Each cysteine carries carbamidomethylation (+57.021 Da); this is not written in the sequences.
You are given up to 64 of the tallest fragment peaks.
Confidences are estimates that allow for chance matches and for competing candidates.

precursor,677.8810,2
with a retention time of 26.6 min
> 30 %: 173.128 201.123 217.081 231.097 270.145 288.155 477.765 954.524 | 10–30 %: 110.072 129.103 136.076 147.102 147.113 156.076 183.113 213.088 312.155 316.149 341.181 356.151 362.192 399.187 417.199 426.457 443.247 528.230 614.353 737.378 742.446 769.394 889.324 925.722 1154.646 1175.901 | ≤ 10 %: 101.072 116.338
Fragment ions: 147.113 = y1, 614.353 = y6, 742.446 = y7, 954.524 = y9, 477.765 = y9^2+, 1154.646 = y11, 201.123 = b2, 288.155 = b3, 129.103 = y1-H2O, 443.247 = y4-NH3, 183.113 = b2-H2O, 270.145 = b3-H2O, 173.128 = a2, 213.088 = int(PD), 341.181 = int(PDK)
Sequence: TVSIPDKPGELAK
Chance of being right: 99%
Elemental formula: C60H103N15O20
Share of listed intensity explained: 60%
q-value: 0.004
Precursor neutral mass: 1353.747 Da
Peptide ends: one end was not made by the enzyme

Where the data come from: Proteolysis: trypsin. Peptides were fragmented with HCD and the spectra were recorded on Q Exactive HF.